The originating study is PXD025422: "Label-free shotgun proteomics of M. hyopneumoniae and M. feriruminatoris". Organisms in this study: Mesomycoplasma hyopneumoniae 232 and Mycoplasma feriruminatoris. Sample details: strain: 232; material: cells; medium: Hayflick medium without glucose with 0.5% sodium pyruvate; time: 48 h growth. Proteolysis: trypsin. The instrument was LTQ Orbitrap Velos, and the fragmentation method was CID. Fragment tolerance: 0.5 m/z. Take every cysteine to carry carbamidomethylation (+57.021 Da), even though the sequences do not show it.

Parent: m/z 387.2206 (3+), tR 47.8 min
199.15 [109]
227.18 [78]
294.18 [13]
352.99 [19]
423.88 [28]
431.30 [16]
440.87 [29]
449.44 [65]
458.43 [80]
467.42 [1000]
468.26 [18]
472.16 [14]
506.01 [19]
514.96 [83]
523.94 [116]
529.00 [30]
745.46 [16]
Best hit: LLSTTNVHFK
Posterior probability: 99%
Theoretical neutral mass: 1158.6397 Da; Cleavages seen: 5 of 9; Source protein: P110 membrane protein (p110, Q600G1); Organism: Mesomycoplasma hyopneumoniae; Residues the ladder does not order: T5-V7, H8-K10
Labelled peaks:
431.30 y3
745.46 y6
423.88 y7^2+
467.42 y8^2+
523.94 y9^2+
227.18 b2
458.43 y8-18^2+
514.96 y9-18^2+
199.15 a2